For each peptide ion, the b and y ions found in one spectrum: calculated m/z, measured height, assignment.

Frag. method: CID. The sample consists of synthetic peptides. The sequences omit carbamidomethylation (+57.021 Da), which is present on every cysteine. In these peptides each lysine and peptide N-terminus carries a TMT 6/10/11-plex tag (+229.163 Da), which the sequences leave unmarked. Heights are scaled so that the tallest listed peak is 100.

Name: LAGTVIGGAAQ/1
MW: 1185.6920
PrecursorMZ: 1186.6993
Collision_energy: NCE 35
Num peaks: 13
343.254 2 b1
414.291 6 b2
471.313 6 b3
516.278 2 y6
572.361 24 b4
671.429 49 b5
773.415 1 y9
784.513 65 b6
841.534 26 b7
844.452 2 y10
898.556 31 b8
969.593 86 b9
1040.630 100 b10

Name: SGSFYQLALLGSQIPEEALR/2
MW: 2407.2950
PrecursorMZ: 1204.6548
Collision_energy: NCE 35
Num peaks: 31
359.240 7 y3
461.256 5 b3
488.283 9 y4
608.324 7 b4
617.325 3 y5
698.893 2 y13 2+
714.378 58 y6
771.387 9 b5
827.462 15 y7
899.446 69 b6
900.996 4 y16 2+
955.521 17 y8
1012.530 48 b7
1018.047 2 y18 2+
1042.553 22 y9
1046.557 2 y19 2+
1083.567 96 b8
1099.574 100 y10
1196.651 34 b9
1212.658 18 y11
1309.735 65 b10
1325.742 41 y12
1366.757 21 b11
1396.779 46 y13
1453.789 10 b12
1509.864 25 y14
1581.847 10 b13
1637.922 11 y15
1694.932 37 b14
1800.985 19 y16
1921.027 4 b16

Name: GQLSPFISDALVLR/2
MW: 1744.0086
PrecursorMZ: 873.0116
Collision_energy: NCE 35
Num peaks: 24
287.192 6 b1
288.203 2 y2
387.271 12 y3
415.250 27 b2
500.355 15 y4
528.334 30 b3
571.393 100 y5
615.366 55 b4
686.420 4 y6
773.452 11 y7
859.488 14 b6
886.536 5 y8
972.572 15 b7
1033.604 4 y9
1059.604 4 b8
1130.657 59 y10
1174.631 78 b9
1217.689 37 y11
1245.668 8 b10
1330.773 16 y12
1358.752 8 b11
1457.820 9 b12
1458.832 9 y13
1570.904 10 b13

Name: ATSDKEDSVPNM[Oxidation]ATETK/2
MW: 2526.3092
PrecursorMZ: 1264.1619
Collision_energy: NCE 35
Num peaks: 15
477.323 14 y2
604.314 21 b4
707.414 7 y4
962.509 29 y13 2+
1090.615 7 b6
1114.062 14 y16 2+
1136.582 50 y8
1205.641 100 b7
1235.650 7 y9
1292.673 14 b8
1322.682 64 y10
1391.742 71 b9
1437.709 7 y11
1602.838 7 b11
1924.010 14 y13

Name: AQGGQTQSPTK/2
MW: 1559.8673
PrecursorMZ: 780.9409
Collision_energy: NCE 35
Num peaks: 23
301.207 8 b1
376.276 19 y1
395.237 1 y5 2+
429.266 25 b2
477.323 3 y2
486.287 6 b3
509.790 2 y7 2+
538.301 1 y8 2+
543.309 11 b4
574.376 62 y3
630.841 2 y10 2+
661.408 44 y4
671.367 24 b5
772.415 100 b6
789.467 4 y5
890.514 21 y6
900.474 24 b7
987.506 44 b8
1018.573 1 y7
1075.594 18 y8
1132.616 29 y9
1185.606 9 b10
1260.675 13 y10

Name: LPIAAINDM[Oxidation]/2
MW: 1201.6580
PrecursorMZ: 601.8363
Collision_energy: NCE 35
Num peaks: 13
281.080 15 y2
343.254 15 b1
395.123 53 y3
508.207 28 y4
553.391 28 b3
579.244 15 y5
624.428 22 b4
650.281 19 y6
695.465 51 b5
808.549 100 b6
860.418 10 y8
922.592 29 b7
1037.619 16 b8

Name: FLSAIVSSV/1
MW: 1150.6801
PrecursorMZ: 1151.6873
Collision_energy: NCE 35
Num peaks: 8
377.239 5 b1
490.323 9 b2
577.355 16 b3
648.392 44 b4
761.476 90 b5
860.544 100 b6
947.576 58 b7
1034.608 23 b8

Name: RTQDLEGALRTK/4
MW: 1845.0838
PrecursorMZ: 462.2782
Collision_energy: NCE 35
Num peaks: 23
193.639 1 b1 2+
244.163 2 b2 2+
308.192 4 b3 2+
317.216 13 y3 2+
365.706 100 b4 2+
373.758 5 y4 2+
376.276 15 y1
409.276 2 y5 2+
422.248 6 b5 2+
437.787 91 y6 2+
453.931 8 y10 3+
477.323 26 y2
486.769 21 b6 2+
487.319 16 b2
490.946 7 b11 3+
502.309 34 y7 2+
515.280 25 b7 2+
550.799 71 b8 2+
558.851 72 y8 2+
607.341 12 b9 2+
616.364 31 y9 2+
680.393 4 y10 2+
730.405 2 b4

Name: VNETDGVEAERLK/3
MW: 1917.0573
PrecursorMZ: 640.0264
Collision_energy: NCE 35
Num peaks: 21
323.234 11 y3 2+
329.239 2 b1
376.276 9 y1
423.274 22 y5 2+
443.282 2 b2
489.360 10 y2
565.840 100 y8 2+
572.324 6 b3
623.354 4 y9 2+
673.372 9 b4
715.360 9 b11 2+
738.399 2 y11 2+
771.902 4 b12 2+
788.399 36 b5
795.420 8 y12 2+
845.541 12 y5
944.489 4 b7
974.583 2 y6
1073.652 7 y7
1130.673 2 y8
1273.611 2 b10

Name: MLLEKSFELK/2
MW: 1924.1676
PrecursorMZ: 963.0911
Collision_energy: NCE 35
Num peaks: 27
361.211 16 b1
376.276 25 y1
474.295 22 b2
489.360 29 y2
537.343 3 b5 2+
580.859 2 b6 2+
587.379 19 b3
605.384 67 y6 2+
618.402 14 y3
654.393 4 b7 2+
669.905 5 y7 2+
716.421 26 b4
718.915 100 b8 2+
726.447 10 y8 2+
765.471 14 y4
775.457 17 b9 2+
782.989 33 y9 2+
852.503 36 y5
1073.679 23 b5
1160.711 9 b6
1209.761 31 y6
1307.780 10 b7
1338.803 22 y7
1436.822 35 b8
1451.887 15 y8
1549.906 19 b9
1564.971 10 y9

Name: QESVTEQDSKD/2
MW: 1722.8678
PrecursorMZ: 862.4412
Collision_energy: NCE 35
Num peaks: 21
358.229 11 b1
487.271 21 b2
491.303 8 y2
574.303 24 b3
575.793 7 y8 2+
578.335 100 y3
673.372 22 b4
683.830 1 y10 2+
693.362 16 y4
774.419 19 b5
795.922 99 b10 2+
821.420 21 y5
903.462 20 b6
950.463 11 y6
1031.521 11 b7
1051.510 29 y7
1146.548 67 b8
1150.579 8 y8
1233.580 4 b9
1237.611 19 y9
1366.654 7 y10

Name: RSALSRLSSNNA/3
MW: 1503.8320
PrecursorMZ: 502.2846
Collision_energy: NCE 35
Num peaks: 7
450.782 1 b6 2+
473.303 100 b2
481.257 2 y9 2+
492.205 3 y5
594.357 1 b9 2+
651.378 12 b10 2+
708.399 14 b11 2+

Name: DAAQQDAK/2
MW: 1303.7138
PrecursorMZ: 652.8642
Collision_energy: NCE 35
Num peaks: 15
345.197 26 b1
376.276 12 y1
416.234 9 b2
445.251 1 y6 2+
447.313 100 y2
487.271 15 b3
562.340 10 y3
615.330 16 b4
690.398 12 y4
743.389 4 b5
818.457 9 y5
858.415 93 b6
889.494 13 y6
929.453 8 b7
960.531 26 y7